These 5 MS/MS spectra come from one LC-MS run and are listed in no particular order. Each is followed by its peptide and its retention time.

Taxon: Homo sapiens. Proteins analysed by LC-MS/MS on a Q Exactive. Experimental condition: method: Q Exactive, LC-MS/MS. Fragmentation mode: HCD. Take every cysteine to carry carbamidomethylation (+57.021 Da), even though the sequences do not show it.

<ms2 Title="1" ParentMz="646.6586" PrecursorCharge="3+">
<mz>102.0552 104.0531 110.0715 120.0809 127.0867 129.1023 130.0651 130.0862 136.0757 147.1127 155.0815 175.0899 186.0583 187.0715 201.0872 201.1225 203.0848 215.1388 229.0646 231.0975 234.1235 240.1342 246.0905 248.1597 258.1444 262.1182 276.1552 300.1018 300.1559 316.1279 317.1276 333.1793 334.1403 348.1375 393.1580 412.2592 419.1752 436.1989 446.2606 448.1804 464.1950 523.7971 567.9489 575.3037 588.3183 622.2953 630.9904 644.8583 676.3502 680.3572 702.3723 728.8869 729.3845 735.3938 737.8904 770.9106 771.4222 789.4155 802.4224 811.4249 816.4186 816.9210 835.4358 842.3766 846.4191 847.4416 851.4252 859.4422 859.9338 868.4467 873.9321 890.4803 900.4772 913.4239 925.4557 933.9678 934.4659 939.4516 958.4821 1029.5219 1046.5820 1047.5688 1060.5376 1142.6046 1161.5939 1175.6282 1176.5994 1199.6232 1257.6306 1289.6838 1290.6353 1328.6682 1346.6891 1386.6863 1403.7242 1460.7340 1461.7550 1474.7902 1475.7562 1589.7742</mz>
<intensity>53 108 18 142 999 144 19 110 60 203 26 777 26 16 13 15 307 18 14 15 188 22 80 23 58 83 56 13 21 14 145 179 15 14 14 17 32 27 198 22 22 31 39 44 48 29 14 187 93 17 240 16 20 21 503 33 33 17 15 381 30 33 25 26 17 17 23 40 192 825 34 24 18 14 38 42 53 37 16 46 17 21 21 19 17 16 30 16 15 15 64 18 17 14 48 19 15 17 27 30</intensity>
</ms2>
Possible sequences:
#1 AMNFADIERTITELGEK: almost certain, 99%
Peaks accounted for: imm E at 102.0552 | imm M at 104.0531 | imm F at 120.0809 | y1-H2O at 129.1023 | y1-NH3 at 130.0862 | y1 at 147.1127 | a2 at 175.0899 | int(AD) at 187.0715 | b2 at 203.0848 | int(TI) at 215.1388 | int(TE) at 231.0975 | int(NF-CO) at 234.1235 | int(MN) at 246.0905 | y2-H2O at 258.1444 | int(NF) at 262.1182 | y2 at 276.1552 | b3-NH3 at 300.1018 | int(ADI) at 300.1559 | b3 at 317.1276 | y3 at 333.1793 | int(FAD) at 334.1403 | int(MNF) at 393.1580 | a4 at 436.1989 | y4 at 446.2606 | int(NFAD) at 448.1804 | b4 at 464.1950 | y9++ at 523.7971 | y5 at 575.3037 | y10++ at 588.3183 | y11++ at 644.8583 | y6 at 676.3502 | y12++ at 702.3723 | y13-H2O++ at 728.8869 | y13-NH3++ at 729.3845 | y13++ at 737.8904 | y7-H2O at 771.4222 | y14-H2O++ at 802.4224 | y14++ at 811.4249 | y15-H2O++ at 859.4422 | y15-NH3++ at 859.9338 | y15++ at 868.4467 | y8 at 890.4803 | y16-NH3++ at 925.4557 | y16++ at 933.9678 | y16++ isotope at 934.4659 | y9 at 1046.5820 | y10 at 1175.6282
Elution time: 207.2 minutes

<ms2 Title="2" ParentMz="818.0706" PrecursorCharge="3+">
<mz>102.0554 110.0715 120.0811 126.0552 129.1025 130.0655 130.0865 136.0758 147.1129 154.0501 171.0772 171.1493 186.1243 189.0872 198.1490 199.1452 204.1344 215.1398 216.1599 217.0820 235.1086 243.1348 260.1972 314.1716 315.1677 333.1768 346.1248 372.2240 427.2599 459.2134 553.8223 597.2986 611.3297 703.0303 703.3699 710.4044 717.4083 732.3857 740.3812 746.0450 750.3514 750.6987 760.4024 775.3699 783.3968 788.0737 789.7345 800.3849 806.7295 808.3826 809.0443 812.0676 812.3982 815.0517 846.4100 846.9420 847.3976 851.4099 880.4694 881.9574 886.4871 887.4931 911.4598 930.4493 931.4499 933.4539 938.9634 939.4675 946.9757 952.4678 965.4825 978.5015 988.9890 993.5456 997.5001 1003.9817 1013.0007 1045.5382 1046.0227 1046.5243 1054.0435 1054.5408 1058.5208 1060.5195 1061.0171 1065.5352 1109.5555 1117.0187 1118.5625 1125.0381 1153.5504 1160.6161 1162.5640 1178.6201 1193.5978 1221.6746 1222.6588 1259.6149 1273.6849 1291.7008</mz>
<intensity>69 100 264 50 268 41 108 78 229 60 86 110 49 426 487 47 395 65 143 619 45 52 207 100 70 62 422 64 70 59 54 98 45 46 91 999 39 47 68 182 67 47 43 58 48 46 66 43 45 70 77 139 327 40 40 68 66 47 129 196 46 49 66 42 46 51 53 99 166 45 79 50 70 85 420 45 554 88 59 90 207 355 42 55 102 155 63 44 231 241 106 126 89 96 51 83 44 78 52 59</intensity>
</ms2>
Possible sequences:
#1 SEELTAERITEFCHRFLEGK: almost certain, 99%
Peaks accounted for: imm E at 102.0554 | imm H at 110.0715 | imm F at 120.0811 | y1-H2O at 129.1025 | y1-NH3 at 130.0865 | y1 at 147.1129 | y2-H2O at 186.1243 | a2 at 189.0872 | y2 at 204.1344 | int(LT) at 215.1398 | b2 at 217.0820 | int(EL) at 243.1348 | y3-H2O at 315.1677 | y3 at 333.1768 | b3 at 346.1248 | b4 at 459.2134 | y9++ at 597.2986 | y17+++ at 703.0303 | y17+++ isotope at 703.3699 | y18+++ at 746.0450 | parent-H2O+++ at 812.0676 | parent-NH3+++ at 812.3982 | y13++ at 846.9420 | y7 at 886.4871 | y7 isotope at 887.4931 | y14++ at 911.4598 | b15++ at 930.4493 | y15++ at 946.9757 | y16-NH3++ at 988.9890 | y16++ at 997.5001 | b16++ at 1003.9817 | y17-NH3++ at 1045.5382 | y8 at 1046.5243 | y17++ at 1054.0435 | y17++ isotope at 1054.5408 | b17++ at 1060.5195 | b17++ isotope at 1061.0171 | y18-H2O++ at 1109.5555 | y18++ at 1118.5625 | b18++ at 1125.0381 | b19++ at 1153.5504 | y9 at 1193.5978 | b11 at 1259.6149
Elution time: 151.7 minutes

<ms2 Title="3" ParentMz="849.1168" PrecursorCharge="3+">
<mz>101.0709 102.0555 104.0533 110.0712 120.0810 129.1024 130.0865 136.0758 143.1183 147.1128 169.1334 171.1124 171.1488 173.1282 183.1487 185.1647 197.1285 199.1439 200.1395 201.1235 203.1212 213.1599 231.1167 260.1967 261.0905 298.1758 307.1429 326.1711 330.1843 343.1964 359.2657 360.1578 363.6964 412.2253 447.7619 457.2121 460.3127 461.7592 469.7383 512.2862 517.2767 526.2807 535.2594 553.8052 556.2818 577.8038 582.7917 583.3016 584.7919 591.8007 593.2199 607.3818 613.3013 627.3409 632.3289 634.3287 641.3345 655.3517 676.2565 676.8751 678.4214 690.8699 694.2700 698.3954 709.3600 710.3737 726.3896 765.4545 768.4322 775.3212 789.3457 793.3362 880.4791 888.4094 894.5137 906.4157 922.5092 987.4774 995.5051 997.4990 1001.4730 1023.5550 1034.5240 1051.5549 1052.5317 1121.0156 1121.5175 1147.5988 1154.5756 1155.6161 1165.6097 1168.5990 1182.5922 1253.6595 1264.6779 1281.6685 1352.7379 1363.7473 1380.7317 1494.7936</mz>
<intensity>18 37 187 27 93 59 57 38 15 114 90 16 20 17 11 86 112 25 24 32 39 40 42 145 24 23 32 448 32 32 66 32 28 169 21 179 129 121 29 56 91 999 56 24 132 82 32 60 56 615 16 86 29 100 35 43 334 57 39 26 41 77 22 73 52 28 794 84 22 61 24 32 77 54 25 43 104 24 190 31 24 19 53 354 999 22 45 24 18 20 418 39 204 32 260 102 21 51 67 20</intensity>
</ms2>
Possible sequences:
#1 QARAEGIPVEMVVIGDDSAFTVLK: highly likely, 95%
Peaks accounted for: a1 at 101.0709 | imm E at 102.0555 | imm M at 104.0533 | imm F at 120.0810 | y1-H2O at 129.1024 | y1-NH3 at 130.0865 | int(GI-CO) at 143.1183 | y1 at 147.1128 | int(PV-CO) at 169.1334 | int(GI) at 171.1124 | int(VV-CO) at 171.1488 | int(TV-CO) at 173.1282 | int(VI-CO) at 185.1647 | int(PV) at 197.1285 | int(VV) at 199.1439 | int(TV) at 201.1235 | int(MV-CO) at 203.1212 | int(VI) at 213.1599 | int(MV) at 231.1167 | y2 at 260.1967 | int(EM) at 261.0905 | int(PVE) at 326.1711 | int(MVV) at 330.1843 | y3 at 359.2657 | int(VEM) at 360.1578 | b7++ at 363.6964 | b8++ at 412.2253 | int(PVEM) at 457.2121 | y4 at 460.3127 | b9++ at 461.7592 | b10-H2O++ at 517.2767 | b10++ at 526.2807 | b5 at 556.2818 | b11-H2O++ at 582.7917 | b11++ at 591.8007 | y5 at 607.3818 | b6 at 613.3013 | b12-H2O++ at 632.3289 | b12++ at 641.3345 | int(PVEMVV) at 655.3517 | y6 at 678.4214 | b13++ at 690.8699 | a7 at 698.3954 | b7-NH3 at 709.3600 | b7 at 726.3896 | y7 at 765.4545 | y8 at 880.4791 | a9 at 894.5137 | b9 at 922.5092 | y9 at 995.5051 | a10 at 1023.5550 | b10-NH3 at 1034.5240 | b10 at 1051.5549 | y10 at 1052.5317 | y11-H2O at 1147.5988 | y11 at 1165.6097 | b11 at 1182.5922 | a12 at 1253.6595 | y12 at 1264.6779 | b12 at 1281.6685 | a13 at 1352.7379 | y13 at 1363.7473 | b13 at 1380.7317 | y14 at 1494.7936
Elution time: 205.7 minutes

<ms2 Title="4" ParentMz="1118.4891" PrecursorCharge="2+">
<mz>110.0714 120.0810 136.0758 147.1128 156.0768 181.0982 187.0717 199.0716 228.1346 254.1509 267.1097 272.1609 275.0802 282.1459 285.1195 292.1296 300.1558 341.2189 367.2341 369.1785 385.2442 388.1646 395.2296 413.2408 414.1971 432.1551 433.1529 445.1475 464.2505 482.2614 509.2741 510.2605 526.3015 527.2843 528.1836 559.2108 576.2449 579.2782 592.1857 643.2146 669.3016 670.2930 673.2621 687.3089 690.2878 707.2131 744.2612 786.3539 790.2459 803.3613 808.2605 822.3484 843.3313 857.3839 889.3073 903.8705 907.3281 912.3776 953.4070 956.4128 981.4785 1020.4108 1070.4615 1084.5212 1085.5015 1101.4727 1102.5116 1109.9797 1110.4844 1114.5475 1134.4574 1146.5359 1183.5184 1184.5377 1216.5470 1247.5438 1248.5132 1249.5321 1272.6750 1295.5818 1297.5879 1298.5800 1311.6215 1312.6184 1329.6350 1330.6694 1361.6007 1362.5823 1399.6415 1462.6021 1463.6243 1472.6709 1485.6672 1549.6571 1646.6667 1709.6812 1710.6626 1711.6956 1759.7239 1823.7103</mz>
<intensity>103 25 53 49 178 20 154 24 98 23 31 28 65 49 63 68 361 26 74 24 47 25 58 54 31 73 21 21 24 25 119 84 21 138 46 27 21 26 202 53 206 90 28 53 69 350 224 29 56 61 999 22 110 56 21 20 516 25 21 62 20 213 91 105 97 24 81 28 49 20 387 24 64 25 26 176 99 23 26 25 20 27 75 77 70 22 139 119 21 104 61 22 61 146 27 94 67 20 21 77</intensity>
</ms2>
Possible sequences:
#1 EGLLNCSTNLNLVTDCM(ox)EH: almost certain, 99%
Peaks accounted for: imm H at 110.0714 | y1 at 156.0768 | b2 at 187.0717 | int(LN) at 228.1346 | y2-H2O at 267.1097 | a3 at 272.1609 | int(NC) at 275.0802 | b3-H2O at 282.1459 | y2 at 285.1195 | b3 at 300.1558 | int(LLN) at 341.2189 | a4 at 385.2442 | int(LNC) at 388.1646 | b4-H2O at 395.2296 | b4 at 413.2408 | y3 at 432.1551 | b5-H2O at 509.2741 | b5-NH3 at 510.2605 | b5 at 527.2843 | y4-CH4SO at 528.1836 | y9-NH3++ at 559.2108 | y4 at 592.1857 | y5-CH4SO at 643.2146 | b6-H2O at 669.3016 | b6-NH3 at 670.2930 | b6 at 687.3089 | y5 at 707.2131 | y6-CH4SO at 744.2612 | y6-H2O at 790.2459 | y6 at 808.2605 | y7-CH4SO at 843.3313 | b8-H2O at 857.3839 | y7-H2O at 889.3073 | y15-NH3++ at 903.8705 | y7 at 907.3281 | y15++ at 912.3776 | y8-CH4SO at 956.4128 | y8 at 1020.4108 | y9-CH4SO at 1070.4615 | b10-H2O at 1084.5212 | b10-NH3 at 1085.5015 | b10 at 1102.5116 | parent-NH3++ at 1109.9797 | parent-NH3++ isotope at 1110.4844 | y9 at 1134.4574 | b11 at 1216.5470 | y10 at 1247.5438 | y11-CH4SO at 1297.5879 | y11-CH4SO isotope at 1298.5800 | b12-H2O at 1311.6215 | b12-NH3 at 1312.6184 | b12 at 1329.6350 | y11 at 1361.6007 | y13-CH4SO at 1485.6672 | y13 at 1549.6571 | y14 at 1709.6812 | y15 at 1823.7103
Elution time: 148.4 minutes

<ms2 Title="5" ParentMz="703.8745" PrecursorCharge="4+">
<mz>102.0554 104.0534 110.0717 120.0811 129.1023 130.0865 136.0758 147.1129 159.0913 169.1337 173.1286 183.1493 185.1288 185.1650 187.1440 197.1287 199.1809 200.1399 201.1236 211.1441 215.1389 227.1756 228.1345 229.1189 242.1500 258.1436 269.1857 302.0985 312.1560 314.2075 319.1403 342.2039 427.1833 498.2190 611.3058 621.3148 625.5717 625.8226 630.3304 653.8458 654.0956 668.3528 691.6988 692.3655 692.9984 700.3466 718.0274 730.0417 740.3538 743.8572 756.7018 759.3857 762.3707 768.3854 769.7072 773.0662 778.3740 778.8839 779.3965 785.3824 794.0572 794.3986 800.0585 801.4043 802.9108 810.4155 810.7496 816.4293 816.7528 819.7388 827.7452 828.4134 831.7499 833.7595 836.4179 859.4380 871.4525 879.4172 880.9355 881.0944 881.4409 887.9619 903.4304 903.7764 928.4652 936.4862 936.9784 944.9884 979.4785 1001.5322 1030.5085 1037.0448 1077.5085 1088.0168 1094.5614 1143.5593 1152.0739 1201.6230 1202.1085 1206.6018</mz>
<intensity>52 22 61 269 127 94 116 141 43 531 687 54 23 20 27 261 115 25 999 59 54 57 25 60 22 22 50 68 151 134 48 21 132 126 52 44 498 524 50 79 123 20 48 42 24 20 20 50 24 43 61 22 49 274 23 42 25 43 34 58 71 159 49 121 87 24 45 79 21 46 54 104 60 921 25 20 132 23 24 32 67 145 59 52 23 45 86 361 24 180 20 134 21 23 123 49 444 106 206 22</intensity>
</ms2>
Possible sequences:
#1 SLLPVDDAINGLSEEQRQLRQTMAK: almost certain, 99%
Peaks accounted for: imm E at 102.0554 | imm M at 104.0534 | y1-H2O at 129.1023 | y1-NH3 at 130.0865 | y1 at 147.1129 | int(PV-CO) at 169.1337 | a2 at 173.1286 | int(LP-CO) at 183.1493 | int(AI) at 185.1288 | int(PV) at 197.1287 | int(LL-CO) at 199.1809 | y2-H2O at 200.1399 | b2 at 201.1236 | int(LP) at 211.1441 | int(LL) at 227.1756 | int(IN) at 228.1345 | int(QL) at 242.1500 | int(GLS) at 258.1436 | int(DDA) at 302.0985 | int(PVD) at 312.1560 | b3 at 314.2075 | int(PVDD) at 427.1833 | int(PVDDA) at 498.2190 | int(PVDDAI) at 611.3058 | y22++++ at 625.5717 | y22++++ isotope at 625.8226 | y16+++ at 630.3304 | y23++++ at 653.8458 | y23++++ isotope at 654.0956 | y18+++ at 691.6988 | y19+++ at 730.0417 | y20+++ at 768.3854 | y13-NH3++ at 794.3986 | y21+++ at 801.4043 | y13++ at 802.9108 | y22+++ at 833.7595 | y23+++ at 871.4525 | y15++ at 887.9619 | y16++ at 944.9884 | y17++ at 1001.5322 | y18++ at 1037.0448 | y19++ at 1094.5614 | y20-NH3++ at 1143.5593 | y20++ at 1152.0739 | y21++ at 1201.6230
Elution time: 185.9 minutes